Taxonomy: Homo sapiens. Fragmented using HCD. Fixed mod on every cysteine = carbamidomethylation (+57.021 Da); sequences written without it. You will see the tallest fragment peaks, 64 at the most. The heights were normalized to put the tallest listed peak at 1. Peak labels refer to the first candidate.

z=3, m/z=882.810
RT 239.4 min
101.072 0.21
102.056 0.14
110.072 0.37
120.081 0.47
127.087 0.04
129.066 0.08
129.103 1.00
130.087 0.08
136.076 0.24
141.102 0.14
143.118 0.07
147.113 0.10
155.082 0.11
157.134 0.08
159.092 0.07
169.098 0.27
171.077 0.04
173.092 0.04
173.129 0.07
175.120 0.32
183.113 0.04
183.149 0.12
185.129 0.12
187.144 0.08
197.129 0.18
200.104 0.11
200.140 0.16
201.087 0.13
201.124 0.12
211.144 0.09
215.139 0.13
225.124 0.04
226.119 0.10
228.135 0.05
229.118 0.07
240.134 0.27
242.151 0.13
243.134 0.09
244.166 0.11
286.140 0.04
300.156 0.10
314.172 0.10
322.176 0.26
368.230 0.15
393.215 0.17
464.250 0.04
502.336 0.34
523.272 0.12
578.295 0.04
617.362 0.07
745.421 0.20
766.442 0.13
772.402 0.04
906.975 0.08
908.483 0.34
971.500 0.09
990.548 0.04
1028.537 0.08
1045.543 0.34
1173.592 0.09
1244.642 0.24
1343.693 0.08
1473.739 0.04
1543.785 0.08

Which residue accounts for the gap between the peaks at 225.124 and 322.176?
The spacing comes out at 97.052. That corresponds to proline (P), residue mass 97.053.

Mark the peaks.
175.120 -> y1 +R, 502.336 -> y4 +TLI, 617.362 -> y5 +D, 745.421 -> y6 +Q, 908.483 -> y7 +Y, 1045.543 -> y8 +H, 523.272 -> y8^2, 1173.592 -> y9 +Q, 1244.642 -> y10 +A, 1343.693 -> y11 +V, 1543.785 -> y13 +AE, 772.402 -> y13^2, 906.975 -> y16^2 +GVL, 971.500 -> y17^2 +E, 225.124 -> b2 +[-17.0265]-QI, 322.176 -> b3 +P, 393.215 -> b4 +A, 464.250 -> b5 +A, 990.548 -> b10, 578.295 -> y9-H2O^2, 197.129 -> a2, 141.102 -> int PA-CO, 157.134 -> int LA-CO, 169.098 -> int PA, 173.092 -> int AE-CO, 183.149 -> int IP-CO, 185.129 -> int LA, 187.144 -> int TL-CO, 200.104 -> int AQ, 200.140 -> int AK, 201.087 -> int AE, 201.124 -> int EV-CO, 211.144 -> int IP, 215.139 -> int TL, 229.118 -> int EV, 240.134 -> int PAA, 243.134 -> int LE, 286.140 -> int EGV, 300.156 -> int LEG, 314.172 -> int LAE, 368.230 -> int PAAK, 101.072 -> imm(Q), 102.056 -> imm(E), 110.072 -> imm(H), 136.076 -> imm(Y)

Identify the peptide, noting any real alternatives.
[-17.0265]-QIPAAKLEGVLAEVAQHYQDTLIR
Confidence in the match: very strong

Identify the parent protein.
Ras GTPase-activating-like protein IQGAP1 (IQGAP1, P46940), residues 562 to 585.